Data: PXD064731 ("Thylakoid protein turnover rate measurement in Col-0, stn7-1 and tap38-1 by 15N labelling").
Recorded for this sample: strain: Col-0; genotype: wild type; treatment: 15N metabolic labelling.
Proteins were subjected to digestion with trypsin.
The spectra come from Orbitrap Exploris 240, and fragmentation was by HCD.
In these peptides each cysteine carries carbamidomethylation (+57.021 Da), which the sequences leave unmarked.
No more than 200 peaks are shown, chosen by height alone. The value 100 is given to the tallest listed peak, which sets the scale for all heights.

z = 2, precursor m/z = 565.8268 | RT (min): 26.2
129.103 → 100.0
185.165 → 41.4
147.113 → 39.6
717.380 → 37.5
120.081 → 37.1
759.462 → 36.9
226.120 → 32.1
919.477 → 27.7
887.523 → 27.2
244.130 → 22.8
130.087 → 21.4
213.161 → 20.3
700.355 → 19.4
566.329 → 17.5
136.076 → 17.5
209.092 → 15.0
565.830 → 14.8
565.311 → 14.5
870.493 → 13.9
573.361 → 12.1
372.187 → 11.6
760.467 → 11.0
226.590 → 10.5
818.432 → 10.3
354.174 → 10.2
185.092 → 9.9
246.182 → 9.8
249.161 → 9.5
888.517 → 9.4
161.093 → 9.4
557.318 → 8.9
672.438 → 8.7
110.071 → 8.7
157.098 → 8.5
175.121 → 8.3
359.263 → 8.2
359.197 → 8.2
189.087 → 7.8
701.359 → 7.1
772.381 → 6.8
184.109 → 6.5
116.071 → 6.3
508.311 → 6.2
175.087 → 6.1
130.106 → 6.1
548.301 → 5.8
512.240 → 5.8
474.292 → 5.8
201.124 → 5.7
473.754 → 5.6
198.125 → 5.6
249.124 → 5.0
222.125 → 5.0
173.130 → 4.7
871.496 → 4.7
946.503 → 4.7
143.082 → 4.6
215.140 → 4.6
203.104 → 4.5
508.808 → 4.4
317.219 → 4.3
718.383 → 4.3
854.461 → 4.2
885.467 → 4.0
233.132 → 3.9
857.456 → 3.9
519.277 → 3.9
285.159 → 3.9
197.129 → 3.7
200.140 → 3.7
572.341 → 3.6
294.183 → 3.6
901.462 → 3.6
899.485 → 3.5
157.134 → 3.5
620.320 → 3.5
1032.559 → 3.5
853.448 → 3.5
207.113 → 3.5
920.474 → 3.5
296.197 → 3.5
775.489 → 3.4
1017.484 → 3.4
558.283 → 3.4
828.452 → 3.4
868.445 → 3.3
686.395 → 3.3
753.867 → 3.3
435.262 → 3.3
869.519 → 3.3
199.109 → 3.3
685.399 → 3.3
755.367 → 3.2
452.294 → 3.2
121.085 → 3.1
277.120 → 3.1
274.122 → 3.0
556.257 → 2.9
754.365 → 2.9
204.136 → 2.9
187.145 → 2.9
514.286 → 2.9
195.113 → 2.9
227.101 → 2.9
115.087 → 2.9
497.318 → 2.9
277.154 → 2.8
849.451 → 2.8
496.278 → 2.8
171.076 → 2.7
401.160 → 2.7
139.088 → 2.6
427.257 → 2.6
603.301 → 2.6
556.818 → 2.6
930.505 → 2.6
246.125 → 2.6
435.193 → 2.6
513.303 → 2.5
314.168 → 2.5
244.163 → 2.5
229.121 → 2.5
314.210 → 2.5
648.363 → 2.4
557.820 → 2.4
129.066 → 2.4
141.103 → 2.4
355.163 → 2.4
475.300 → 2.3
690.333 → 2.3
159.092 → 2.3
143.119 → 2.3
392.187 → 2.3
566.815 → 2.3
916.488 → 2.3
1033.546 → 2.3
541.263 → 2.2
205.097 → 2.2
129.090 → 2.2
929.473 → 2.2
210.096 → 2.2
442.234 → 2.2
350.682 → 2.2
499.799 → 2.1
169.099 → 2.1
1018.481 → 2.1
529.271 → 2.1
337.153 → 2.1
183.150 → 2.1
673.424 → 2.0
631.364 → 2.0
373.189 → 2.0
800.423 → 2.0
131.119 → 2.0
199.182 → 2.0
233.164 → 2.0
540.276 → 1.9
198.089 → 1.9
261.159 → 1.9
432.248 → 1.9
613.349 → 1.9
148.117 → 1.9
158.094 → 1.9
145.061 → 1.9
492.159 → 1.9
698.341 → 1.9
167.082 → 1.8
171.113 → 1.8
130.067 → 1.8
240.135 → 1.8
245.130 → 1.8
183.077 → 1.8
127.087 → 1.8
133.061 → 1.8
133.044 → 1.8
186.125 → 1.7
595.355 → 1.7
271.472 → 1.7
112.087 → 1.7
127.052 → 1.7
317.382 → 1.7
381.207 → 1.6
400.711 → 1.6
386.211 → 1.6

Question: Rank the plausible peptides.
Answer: DKQSVVDLVK
Chance of being right: 99%

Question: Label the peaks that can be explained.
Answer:
mz,ion
129.103,y1-H2O
130.087,y1-NH3
130.106,y1-H2O M+1
147.113,y1
148.117,y1 M+1
226.120,b2-H2O
227.101,b2-NH3
244.130,b2
246.182,y2
354.174,b3-H2O
355.163,b3-NH3
359.263,y3
372.187,b3
373.189,b3 M+1
427.257,internal VVDL
435.262,y8-H2O²⁺
474.292,y4
475.300,y4 M+1
499.799,y9-NH3²⁺
508.311,y9²⁺
508.808,y9²⁺ M+1
540.276,b5-H2O
541.263,b5-NH3
556.818,precursor-H2O²⁺
557.318,precursor-NH3²⁺
557.820,precursor-NH3²⁺ M+1
558.283,b5
573.361,y5
672.438,y6
755.367,b7-NH3
759.462,y7
760.467,y7 M+1
772.381,b7
868.445,b8-NH3
869.519,y8-H2O
870.493,y8-NH3
871.496,y8-NH3 M+1
885.467,b8
887.523,y8
Likely co-fragmented peptide: VLTTPTSDLGK, 2+, precursor 566.32. Ions: y2 204.136, b2 213.161, b3 314.210, y3 317.219, y4 432.248, y5 519.277, y7 717.380, y9 919.477, y10 1032.559